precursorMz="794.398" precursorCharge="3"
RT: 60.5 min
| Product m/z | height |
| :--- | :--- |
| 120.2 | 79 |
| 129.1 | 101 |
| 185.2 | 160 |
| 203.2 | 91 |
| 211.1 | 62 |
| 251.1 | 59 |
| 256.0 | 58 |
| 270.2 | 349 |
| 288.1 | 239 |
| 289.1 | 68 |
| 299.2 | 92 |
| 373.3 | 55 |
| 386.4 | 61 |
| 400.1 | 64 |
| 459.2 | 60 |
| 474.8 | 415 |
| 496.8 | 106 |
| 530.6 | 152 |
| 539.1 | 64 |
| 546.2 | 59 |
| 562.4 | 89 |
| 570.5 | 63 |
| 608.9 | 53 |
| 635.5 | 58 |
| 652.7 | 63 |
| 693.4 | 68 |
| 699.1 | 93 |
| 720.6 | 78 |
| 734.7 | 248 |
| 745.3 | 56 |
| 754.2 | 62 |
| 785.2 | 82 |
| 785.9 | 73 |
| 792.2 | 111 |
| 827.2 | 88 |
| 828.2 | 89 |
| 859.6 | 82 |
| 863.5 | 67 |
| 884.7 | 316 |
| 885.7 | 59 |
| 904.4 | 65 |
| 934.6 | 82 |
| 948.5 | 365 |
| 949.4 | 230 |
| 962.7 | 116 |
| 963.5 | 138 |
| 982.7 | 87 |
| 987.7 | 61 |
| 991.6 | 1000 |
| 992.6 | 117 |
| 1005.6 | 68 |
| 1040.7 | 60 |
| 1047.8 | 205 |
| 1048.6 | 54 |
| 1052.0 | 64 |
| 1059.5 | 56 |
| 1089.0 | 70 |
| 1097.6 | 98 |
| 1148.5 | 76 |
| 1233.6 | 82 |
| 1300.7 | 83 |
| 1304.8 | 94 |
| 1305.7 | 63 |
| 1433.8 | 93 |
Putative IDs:
1) FMTVRVEQLEAEPSAMMQKR (confidence 0.99)
Modified residues: none
Formula: C101H169N29O31S3
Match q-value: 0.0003
Ion assignments:
562.4	y4
693.4	y5
948.5	y8
474.8	y8^2
1052.0	y18^2
635.5	b5
863.5	b7
991.6	b8
496.8	b8^2
1233.6	b10
1304.8	b11
1433.8	b12
1059.5	y9-18
251.1	a2
963.5	a8
949.4	y8 isotope
992.6	b8 isotope
1305.7	b11 isotope

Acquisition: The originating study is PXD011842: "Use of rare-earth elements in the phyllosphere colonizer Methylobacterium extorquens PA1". Organism of origin: Methylorubrum extorquens PA1. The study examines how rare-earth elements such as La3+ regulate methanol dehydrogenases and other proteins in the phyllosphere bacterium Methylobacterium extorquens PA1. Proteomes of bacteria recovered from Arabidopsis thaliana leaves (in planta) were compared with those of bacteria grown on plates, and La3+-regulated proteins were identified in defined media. Sample conditions: strain: PA1; material: bacterial cells. Digestion was done with trypsin. Spectra from Orbitrap Fusion, fragmentation method HCD. Fragment tolerance: 0.5 m/z.